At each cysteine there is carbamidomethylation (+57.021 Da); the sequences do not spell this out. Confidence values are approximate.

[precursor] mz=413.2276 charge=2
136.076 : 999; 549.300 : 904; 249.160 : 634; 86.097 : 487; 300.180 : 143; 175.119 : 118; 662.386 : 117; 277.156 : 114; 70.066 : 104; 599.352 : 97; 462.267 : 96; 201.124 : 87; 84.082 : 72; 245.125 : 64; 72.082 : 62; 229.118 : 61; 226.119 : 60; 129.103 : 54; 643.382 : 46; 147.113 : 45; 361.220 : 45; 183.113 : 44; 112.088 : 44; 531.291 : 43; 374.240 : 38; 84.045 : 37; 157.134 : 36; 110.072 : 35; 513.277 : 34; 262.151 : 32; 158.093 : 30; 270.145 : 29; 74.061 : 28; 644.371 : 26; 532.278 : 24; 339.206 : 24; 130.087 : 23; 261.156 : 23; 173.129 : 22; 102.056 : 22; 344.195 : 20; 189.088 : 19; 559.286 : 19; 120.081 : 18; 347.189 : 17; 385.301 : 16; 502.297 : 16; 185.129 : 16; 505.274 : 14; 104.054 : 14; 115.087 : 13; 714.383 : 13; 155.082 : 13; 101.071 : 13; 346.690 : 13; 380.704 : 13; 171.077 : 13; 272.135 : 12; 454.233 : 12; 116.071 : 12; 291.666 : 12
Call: YLSTVSR
Conf.: 0.99
Molecular formula: C36H60N10O12 | Precursor error: +1.7 ppm | Share of listed intensity explained: 77% | Backbone bonds with an ion: 6 of 6 | From protein: Ribosomal protein L37 (SMACR_05410, A0A8S8ZMG4) | Location: 66-72 | Taxon: Sordaria macrospora | Precursor neutral mass: 824.441 Da
Labelled peaks:
- Y immonium, 136.076
- y5+, 549.300
- a2+, 249.160
- L/I immonium, 86.097
- y1+, 175.119
- y6+, 662.386
- b2+, 277.156
- y4+, 462.267
- int LS, 201.124
- y2-NH3+, 245.125
- V immonium, 72.082
- y3+, 361.220
- int LS-H2O, 183.113
- R-NH3 immonium, 112.088
- y5-H2O+, 531.291
- y2+, 262.151
- y1-NH3+, 158.093
- T immonium, 74.061
- y6-H2O+, 644.371
- y5-NH3+, 532.278
- int LS-CO, 173.129
- y3-NH3+, 344.195
- int ST, 189.088
- int ST-H2O, 171.077

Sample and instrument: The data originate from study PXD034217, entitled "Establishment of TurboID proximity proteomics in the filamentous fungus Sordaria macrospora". Taxonomy: Sordaria macrospora. Sample conditions: material: mycelium; medium: Sordaria Westergaard's medium with 50 nM biotin and 40 mg/L arginine; time: 4 days growth; treatment: biotin boost 10 µM, 30 min; extract: biotin affinity purification (Strep-Tactin). Peptides were generated by digestion with trypsin. The instrument was Q Exactive HF. These are deconvoluted peaks, so an ion of higher charge, the precursor included, can appear at its 1+ m/z.